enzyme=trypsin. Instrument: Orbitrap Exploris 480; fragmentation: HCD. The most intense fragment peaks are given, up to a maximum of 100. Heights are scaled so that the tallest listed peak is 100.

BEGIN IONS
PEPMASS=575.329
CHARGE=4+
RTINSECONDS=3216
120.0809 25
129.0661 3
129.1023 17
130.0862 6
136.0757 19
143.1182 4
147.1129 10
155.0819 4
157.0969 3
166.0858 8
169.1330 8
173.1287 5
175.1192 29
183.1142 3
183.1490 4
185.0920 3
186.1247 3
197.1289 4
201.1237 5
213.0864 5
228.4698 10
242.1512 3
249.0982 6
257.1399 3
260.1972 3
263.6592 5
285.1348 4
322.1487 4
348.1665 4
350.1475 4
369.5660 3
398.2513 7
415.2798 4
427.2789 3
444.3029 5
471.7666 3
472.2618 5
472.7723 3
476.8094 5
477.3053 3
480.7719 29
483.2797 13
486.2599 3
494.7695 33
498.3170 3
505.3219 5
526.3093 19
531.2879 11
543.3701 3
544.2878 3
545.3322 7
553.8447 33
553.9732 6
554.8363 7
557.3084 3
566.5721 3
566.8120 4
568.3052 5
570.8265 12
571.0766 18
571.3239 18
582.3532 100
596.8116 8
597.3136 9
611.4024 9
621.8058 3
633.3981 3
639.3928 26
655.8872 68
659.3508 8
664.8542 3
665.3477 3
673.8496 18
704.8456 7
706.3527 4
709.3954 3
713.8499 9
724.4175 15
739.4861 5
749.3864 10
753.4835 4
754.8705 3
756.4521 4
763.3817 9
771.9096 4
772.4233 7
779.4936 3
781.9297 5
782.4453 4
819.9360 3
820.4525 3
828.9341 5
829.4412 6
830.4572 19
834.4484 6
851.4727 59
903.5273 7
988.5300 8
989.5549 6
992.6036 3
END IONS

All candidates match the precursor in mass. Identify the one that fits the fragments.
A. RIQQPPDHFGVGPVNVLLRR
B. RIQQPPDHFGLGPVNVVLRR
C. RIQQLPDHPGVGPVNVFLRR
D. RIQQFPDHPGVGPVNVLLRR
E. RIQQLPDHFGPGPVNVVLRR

The answer is RIQQLPDHFGPGPVNVVLRR, option E. b and y ions with a match: 5 for A, 11 for B, 15 for C, 5 for D and 26 for E.

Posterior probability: 0.99
Fragment annotation:
175.1192 y1
444.3029 y3
543.3701 y4
476.8094 y8 2+
505.3219 y9 2+
553.8447 y10 2+
369.5660 y10 3+
582.3532 y11 2+
655.8872 y12 2+
724.4175 y13 2+
483.2797 y13 3+
781.9297 y14 2+
830.4572 y15 2+
553.9732 y15 3+
398.2513 b3
526.3093 b4
263.6592 b4 2+
639.3928 b5
851.4727 b7
988.5300 b8
494.7695 b8 2+
568.3052 b9 2+
596.8116 b10 2+
673.8496 b12 2+
771.9096 b14 2+
828.9341 b15 2+
427.2789 y3-NH3
992.6036 y9-NH3
545.3322 y10-NH3 2+
834.4484 b7-NH3
486.2599 b8-NH3 2+
819.9360 b15-H2O 2+
498.3170 a4
611.4024 a5
570.8265 prec-H2O 4+
571.0766 prec-NH3 4+
155.0819 int GP
169.1330 int PV-CO
185.0920 int PD-CO
197.1289 int PV
213.0864 int PD
242.1512 int IQ
257.1399 int HF-CO
285.1348 int HF
350.1475 int PDH
120.0809 imm(F)
571.3239 prec-NH3 4+ isotope
597.3136 b10 2+ isotope
829.4412 b15 2+ isotope